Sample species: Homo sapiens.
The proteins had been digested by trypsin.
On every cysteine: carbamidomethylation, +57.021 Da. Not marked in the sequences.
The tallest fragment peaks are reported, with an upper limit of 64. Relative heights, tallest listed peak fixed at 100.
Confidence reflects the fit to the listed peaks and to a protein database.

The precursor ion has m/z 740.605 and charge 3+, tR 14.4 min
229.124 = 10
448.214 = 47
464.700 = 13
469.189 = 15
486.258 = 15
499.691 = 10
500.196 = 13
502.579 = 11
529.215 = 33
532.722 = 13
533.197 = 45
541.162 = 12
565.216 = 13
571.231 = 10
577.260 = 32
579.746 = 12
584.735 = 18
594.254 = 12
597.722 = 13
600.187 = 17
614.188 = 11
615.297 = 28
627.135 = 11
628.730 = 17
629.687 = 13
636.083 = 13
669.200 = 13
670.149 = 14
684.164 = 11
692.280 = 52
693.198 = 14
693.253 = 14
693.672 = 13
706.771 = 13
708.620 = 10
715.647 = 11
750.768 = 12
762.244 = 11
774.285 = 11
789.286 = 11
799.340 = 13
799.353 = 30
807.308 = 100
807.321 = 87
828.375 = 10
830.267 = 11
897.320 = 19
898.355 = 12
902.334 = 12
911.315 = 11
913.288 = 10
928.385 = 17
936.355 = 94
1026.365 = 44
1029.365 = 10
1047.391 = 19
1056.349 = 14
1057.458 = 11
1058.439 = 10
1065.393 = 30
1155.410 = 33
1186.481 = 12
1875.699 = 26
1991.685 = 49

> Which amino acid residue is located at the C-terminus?
That is arginine (R).

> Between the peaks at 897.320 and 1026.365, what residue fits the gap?
Peak-to-peak difference 129.045; matches glutamate (E), residue mass 129.043.

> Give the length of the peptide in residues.
The peptide is 18 residues long.

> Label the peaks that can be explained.
y4 at 448.214, y5 +E at 577.260, y6 +D at 692.280, y7 +D at 807.308, y8 +E at 936.355, y9 +E at 1065.393, y9(2+) at 533.197, y10(2+) +E at 597.722, y16 at 1991.685, b4 at 486.258, b5 +E at 615.297, b7 +S[Phospho]D at 897.320, b8 +E at 1026.365, b9 +E at 1155.410, y9-18 at 1047.391, b7-98 at 799.353, b8-98 at 928.385, b8-98(2+) at 464.700, b9-98(2+) at 529.215, b10-98 at 1186.481, b15-98(2+) at 902.334

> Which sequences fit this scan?
DIKEES[Phospho]DEEEEDDEESGR (confidence 99%)

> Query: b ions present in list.
b4, b5, b7, b8 and b9.

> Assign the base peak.
m/z 807.308 = y7; the last 7 residues (DDEESGR), charge 1+.